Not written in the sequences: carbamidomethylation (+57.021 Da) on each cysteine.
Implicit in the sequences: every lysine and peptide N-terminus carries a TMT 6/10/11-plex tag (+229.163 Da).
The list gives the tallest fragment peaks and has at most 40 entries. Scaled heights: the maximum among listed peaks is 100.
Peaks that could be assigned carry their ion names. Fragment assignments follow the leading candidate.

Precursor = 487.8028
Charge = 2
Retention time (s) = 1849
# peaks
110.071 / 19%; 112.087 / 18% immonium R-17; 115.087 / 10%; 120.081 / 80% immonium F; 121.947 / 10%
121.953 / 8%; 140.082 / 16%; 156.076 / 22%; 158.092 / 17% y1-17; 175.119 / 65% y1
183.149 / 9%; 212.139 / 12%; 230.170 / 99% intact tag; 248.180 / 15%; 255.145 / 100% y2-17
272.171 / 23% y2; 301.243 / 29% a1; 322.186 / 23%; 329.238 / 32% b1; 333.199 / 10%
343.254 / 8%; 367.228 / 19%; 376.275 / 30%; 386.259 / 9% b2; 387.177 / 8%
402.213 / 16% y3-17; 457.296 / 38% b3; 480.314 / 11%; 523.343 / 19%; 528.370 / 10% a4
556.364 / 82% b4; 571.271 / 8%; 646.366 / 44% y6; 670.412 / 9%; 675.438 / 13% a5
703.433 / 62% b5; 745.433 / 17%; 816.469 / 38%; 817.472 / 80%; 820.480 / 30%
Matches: {"VGAVFPR": 0.99}
Calculated monoisotopic mass: 973.5912 Da
Mass error: -0.1 ppm
Bonds covered: 6 of 6
Termini: one end was not made by the enzyme
Order not fixed by the main ion series: none

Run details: The sample material stems from Oceanidesulfovibrio marinus. Sample details: run type: fraction series; strain: CS1; material: cells. Digestion was done with trypsin. Spectra were acquired by HCD fragmentation; the instrument was Q Exactive Plus.